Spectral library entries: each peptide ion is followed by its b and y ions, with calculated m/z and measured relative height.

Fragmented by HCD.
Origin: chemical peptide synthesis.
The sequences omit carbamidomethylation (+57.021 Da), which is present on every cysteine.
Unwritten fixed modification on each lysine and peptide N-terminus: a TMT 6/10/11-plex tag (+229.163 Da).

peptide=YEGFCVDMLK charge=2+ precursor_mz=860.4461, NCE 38
[376.2757,100] y1
[393.2336,62] b1
[489.3598,35] y2
[522.2761,63] b2
[579.2976,34] b3
[620.4003,85] y3
[726.3660,29] b4
[735.4272,30] y4
[834.4957,14] y5
[886.3967,34] b5
[985.4651,10] b6
[994.5263,15] y6
[1100.4921,70] b7
[1141.5947,5] y7
[1198.6162,15] y8
[1231.5325,16] b8
[1327.6588,9] y9
[1344.6166,7] b9

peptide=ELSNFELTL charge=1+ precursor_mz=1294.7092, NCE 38
[233.1496,2] y2
[359.2128,100] b1
[472.2969,43] b2
[559.3289,42] b3
[673.3718,70] b4
[820.4402,35] b5
[949.4828,56] b6
[1062.5669,8] b7
[1163.6146,2] b8

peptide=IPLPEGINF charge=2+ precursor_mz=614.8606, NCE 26
[166.0863,8] y1
[280.1292,39] y2
[343.2543,15] b1
[393.2133,1] y3
[440.3070,1] b2
[553.3911,76] b3
[650.4438,1] b4
[676.3301,11] y6
[779.4865,33] b5
[836.5079,100] b6
[886.4669,3] y8
[949.5920,93] b7
[1063.6349,7] b8

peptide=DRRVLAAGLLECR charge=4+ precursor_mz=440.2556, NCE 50
[175.1190,71] y1
[219.8046,15] b3 3+
[251.1528,5] b2 2+
[252.8275,7] b4 3+
[290.5221,9] b5 3+
[314.2012,5] b6 3+
[329.2033,16] b3 2+
[335.1496,100] y2
[337.8802,1] b7 3+
[345.1971,53] b1
[356.8874,1] b8 3+
[378.7375,9] b4 2+
[435.2796,23] b5 2+
[464.1922,56] y3
[470.7981,20] b6 2+
[501.2982,7] b2
[506.3167,18] b7 2+
[534.8274,13] b8 2+
[577.2762,29] y4
[690.3604,2] y5
[712.4328,1] b11 2+
[747.3818,1] y6
[1068.6476,1] b8

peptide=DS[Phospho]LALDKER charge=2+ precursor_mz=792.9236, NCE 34
[175.1190,67] y1
[304.1616,7] y2
[345.1971,81] b1
[512.1955,14] b2
[537.3295,12] y7 2+
[661.4194,100] y3
[696.3167,6] b4
[705.8677,5] b8 2+
[776.4464,17] y4
[889.5305,13] y5
[924.4277,12] b6
[960.5676,23] y6
[1073.6516,28] y7
[1240.6500,8] y8

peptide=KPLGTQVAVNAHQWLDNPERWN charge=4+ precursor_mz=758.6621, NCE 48
[133.0608,2] y1
[238.1242,1] y3 2+
[294.2177,8] b1 2+
[319.1401,2] y2
[342.7441,2] b2 2+
[399.2861,6] b3 2+
[427.7968,7] b4 2+
[475.2412,6] y3
[478.3207,18] b5 2+
[542.3500,100] b6 2+
[587.4281,22] b1
[591.8842,57] b7 2+
[627.4027,53] b8 2+
[676.9370,9] b9 2+
[701.3365,8] y5
[733.9584,9] b10 2+
[769.4769,2] b11 2+
[797.5649,1] b3
[815.3795,11] y6
[854.5864,2] b4
[930.4064,2] y7
[955.6341,4] b5
[1083.6926,3] b6
[1182.7611,2] b7
[1229.5698,2] y9
[1253.7982,1] b8

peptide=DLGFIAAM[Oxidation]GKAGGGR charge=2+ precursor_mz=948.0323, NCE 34
[175.1190,23] y1
[232.1404,6] y2
[289.1619,3] y3
[345.1971,100] b1
[346.1833,14] y4
[417.2205,13] y5
[458.2812,36] b2
[515.3027,57] b3
[662.3711,66] b4
[719.3953,3] y13 2+
[774.4783,8] y6
[775.4551,42] b5
[775.9374,6] y14 2+
[831.4998,23] y7
[846.4922,32] b6
[917.5294,20] b7
[1049.5724,3] y9
[1120.6095,4] y10
[1550.8674,4] y14

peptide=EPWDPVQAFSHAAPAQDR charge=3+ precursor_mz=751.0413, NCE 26
[175.1190,18] y1
[209.6059,1] y3 2+
[290.1459,2] y2
[359.2128,29] b1
[418.2045,2] y3
[433.2174,30] y8 2+
[476.7334,17] y9 2+
[489.2416,2] y4
[550.2676,11] y10 2+
[585.7861,12] y11 2+
[586.2944,55] y5
[642.3448,6] b3
[649.8154,13] y12 2+
[657.3315,51] y6
[728.3686,50] y7
[747.8760,83] y14 2+
[757.3718,100] b4
[762.3777,28] b11 2+
[797.8962,45] b12 2+
[805.3895,3] y15 2+
[833.4148,46] b13 2+
[854.4246,3] b5
[865.4275,22] y8
[917.4597,2] b15 2+
[946.9556,17] y17 2+
[952.4595,22] y9
[953.4930,27] b6
[1039.0024,9] b17 2+
[1081.5516,7] b7
[1099.5280,8] y10
[1152.5887,7] b8
[1170.5651,9] y11
[1298.6237,5] y12
[1299.6571,6] b9
[1386.6891,7] b10

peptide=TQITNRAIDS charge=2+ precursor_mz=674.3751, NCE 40
[106.0499,4] y1
[221.0768,15] y2
[331.2179,44] b1
[334.1609,2] y3
[459.2765,73] b2
[472.2798,64] b6 2+
[507.7983,21] b7 2+
[561.2991,7] y5
[564.3403,22] b8 2+
[572.3605,61] b3
[621.8538,100] b9 2+
[673.4082,32] b4
[675.3420,6] y6
[776.3897,12] y7
[787.4511,16] b5
[889.4738,9] y8
[943.5522,2] b6
[1017.5323,10] y9

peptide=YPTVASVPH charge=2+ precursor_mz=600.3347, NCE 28
[156.0768,30] y1
[253.1295,100] y2
[352.1979,2] y3
[393.2336,12] b1
[439.2299,1] y4
[690.4024,9] b4
[761.4395,11] b5
[807.4359,2] y8
[848.4716,48] b6
[947.5400,59] b7
[1044.5928,3] b8